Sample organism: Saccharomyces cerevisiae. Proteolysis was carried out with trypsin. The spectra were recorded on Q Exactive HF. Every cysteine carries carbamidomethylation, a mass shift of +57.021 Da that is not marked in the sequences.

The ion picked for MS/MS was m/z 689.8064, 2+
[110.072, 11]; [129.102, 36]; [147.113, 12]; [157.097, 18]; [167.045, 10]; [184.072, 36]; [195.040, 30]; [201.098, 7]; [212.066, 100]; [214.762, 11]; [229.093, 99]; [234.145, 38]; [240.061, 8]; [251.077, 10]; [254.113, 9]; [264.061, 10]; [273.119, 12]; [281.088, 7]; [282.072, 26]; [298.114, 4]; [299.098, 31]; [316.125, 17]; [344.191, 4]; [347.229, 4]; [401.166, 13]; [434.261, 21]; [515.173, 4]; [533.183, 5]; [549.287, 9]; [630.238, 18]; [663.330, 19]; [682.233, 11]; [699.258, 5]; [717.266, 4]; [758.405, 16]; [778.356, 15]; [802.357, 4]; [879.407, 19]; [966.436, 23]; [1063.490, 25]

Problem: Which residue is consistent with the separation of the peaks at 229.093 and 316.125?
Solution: Spacing 87.032 -> serine (S), residue mass 87.032.

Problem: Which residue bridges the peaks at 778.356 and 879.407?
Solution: Taking the difference yields 101.051, in agreement with threonine (T), residue mass 101.048.

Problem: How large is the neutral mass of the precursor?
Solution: Applying (m/z − 1.00728) × 2 yields 1377.598 Da.

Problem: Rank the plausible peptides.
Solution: NNSPSTDNDSISK
Confidence in the match: 99%

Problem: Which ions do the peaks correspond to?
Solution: y1 = 147.113, y2 = 234.145, y3 = 347.229, y4 = 434.261, y5 = 549.287, y6 = 663.330, y7 = 778.356, y8 = 879.407, y9 = 966.436, y10 = 1063.490, b2 = 229.093, b3 = 316.125, y1-18 = 129.102, b2-17 = 212.066, b3-18 = 298.114, b3-17 = 299.098, b7-17 = 699.258, a2 = 201.098, int. PSTD = 401.166, int. PSTDND = 630.238

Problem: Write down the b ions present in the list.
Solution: b2 and b3.